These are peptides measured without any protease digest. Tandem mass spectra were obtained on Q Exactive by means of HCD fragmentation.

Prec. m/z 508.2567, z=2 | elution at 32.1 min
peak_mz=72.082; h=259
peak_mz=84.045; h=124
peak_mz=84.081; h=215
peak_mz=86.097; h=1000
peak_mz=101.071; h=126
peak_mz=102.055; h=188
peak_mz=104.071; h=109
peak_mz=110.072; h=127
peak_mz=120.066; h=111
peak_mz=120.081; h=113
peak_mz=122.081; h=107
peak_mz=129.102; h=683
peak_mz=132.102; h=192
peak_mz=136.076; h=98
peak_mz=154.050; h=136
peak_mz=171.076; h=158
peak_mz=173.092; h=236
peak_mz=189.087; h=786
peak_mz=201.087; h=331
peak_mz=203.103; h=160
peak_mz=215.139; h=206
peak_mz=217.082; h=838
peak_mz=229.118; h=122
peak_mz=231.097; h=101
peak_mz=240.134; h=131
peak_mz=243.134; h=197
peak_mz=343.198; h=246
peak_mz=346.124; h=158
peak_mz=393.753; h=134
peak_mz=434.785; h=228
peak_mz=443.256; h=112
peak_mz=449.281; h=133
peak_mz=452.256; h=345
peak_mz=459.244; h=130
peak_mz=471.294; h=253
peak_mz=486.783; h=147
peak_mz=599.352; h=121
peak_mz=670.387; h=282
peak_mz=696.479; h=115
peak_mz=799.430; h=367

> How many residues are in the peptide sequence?
Peptide length = 9 residues.

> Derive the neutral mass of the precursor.
Applying (m/z − 1.00728) × 2 yields 1014.499 Da.

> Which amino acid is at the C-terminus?
L/I, leucine or isoleucine.

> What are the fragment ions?
y1 +L at 132.10, y3 +PN at 343.20, y4 +K at 471.29, y5 +Q at 599.35, y6 +A at 670.39, y7 +E at 799.43, b2 +SE at 217.08, b3 +E at 346.12, y2-NH3 at 229.12, a2 at 189.09, internal EA-CO at 173.09, internal EA at 201.09, imm(E-H2O) at 84.05, imm(K-NH3) at 84.08, imm(L/I) at 86.10, imm(Q) at 101.07, imm(E) at 102.06

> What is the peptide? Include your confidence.
SEEAQKPNL (0.99)

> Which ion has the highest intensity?
The peak at m/z 86.097 comes from imm(L/I), that is, the immonium ion of leucine or isoleucine.

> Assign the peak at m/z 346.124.
The ion b3 accounts for m/z 346.124: the first 3 residues (SEE), charge 1+.

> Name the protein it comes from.
Peroxisome assembly protein 26 (PEX26, Q7Z412), residues 213 to 221.